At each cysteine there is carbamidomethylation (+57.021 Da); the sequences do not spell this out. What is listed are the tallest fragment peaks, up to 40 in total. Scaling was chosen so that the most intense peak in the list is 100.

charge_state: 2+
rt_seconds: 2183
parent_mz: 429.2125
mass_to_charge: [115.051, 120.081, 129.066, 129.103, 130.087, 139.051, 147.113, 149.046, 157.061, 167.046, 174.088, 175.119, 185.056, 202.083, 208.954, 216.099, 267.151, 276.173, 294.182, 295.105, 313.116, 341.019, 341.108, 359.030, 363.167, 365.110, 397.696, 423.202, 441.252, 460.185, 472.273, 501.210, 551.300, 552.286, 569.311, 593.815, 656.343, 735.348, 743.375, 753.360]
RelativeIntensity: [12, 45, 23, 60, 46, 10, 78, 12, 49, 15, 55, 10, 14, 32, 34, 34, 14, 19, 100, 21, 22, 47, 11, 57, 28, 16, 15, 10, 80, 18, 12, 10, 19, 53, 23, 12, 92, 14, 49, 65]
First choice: NSSQFFK - secure
Monoisotopic mass: 856.4079 Da; Explained intensity: 63%; From protein: Zinc finger protein 221 (ZNF221, Q9UK13); Neutral mass: 856.410 Da; Order not fixed by the main ion series: none
Identified fragments:
147.113 y1
294.182 y2
441.252 y3
569.311 y4
656.343 y5
743.375 y6
202.083 b2
129.103 y1-H2O
130.087 y1-NH3
276.173 y2-H2O
551.300 y4-H2O
552.286 y4-NH3
185.056 b2-NH3
174.088 a2
216.099 int SQ
363.167 int SQF
423.202 int QFF
120.081 F immonium

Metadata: The biological material was derived from Homo sapiens. The digest was prepared with trypsin. Fragmented using HCD.